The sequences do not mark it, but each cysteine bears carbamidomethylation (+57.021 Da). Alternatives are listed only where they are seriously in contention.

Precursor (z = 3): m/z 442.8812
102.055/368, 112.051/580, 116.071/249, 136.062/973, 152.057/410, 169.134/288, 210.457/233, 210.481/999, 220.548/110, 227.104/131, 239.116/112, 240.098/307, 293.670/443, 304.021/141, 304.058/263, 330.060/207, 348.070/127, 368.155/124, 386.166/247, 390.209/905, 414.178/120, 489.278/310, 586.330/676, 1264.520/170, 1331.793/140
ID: QQEPEEPVSQR (confidence 0.90)
Precursor mass error: +0.5 ppm | Bonds covered: 4 of 10 | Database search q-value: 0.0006 | Observed mass: 1325.622 Da
Assignments:
102.055/368 = E immonium, 112.051/580 = ?, 116.071/249 = ?, 136.062/973 = ?, 152.057/410 = ?, 169.134/288 = ?, 210.457/233 = ?, 210.481/999 = ?, 220.548/110 = ?, 227.104/131 = ?, 239.116/112 = b2-H2O, 240.098/307 = b2-NH3, 293.670/443 = y5^2+, 304.021/141 = ?, 304.058/263 = ?, 330.060/207 = ?, 348.070/127 = ?, 368.155/124 = b3-H2O, 386.166/247 = b3, 390.209/905 = y3, 414.178/120 = ?, 489.278/310 = y4, 586.330/676 = y5, 1264.520/170 = ?, 1331.793/140 = ?

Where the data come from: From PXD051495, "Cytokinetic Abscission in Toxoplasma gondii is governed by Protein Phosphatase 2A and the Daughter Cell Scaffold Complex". Sample species: Toxoplasma gondii. The digesting enzyme was trypsin. Data were collected on Q Exactive HF.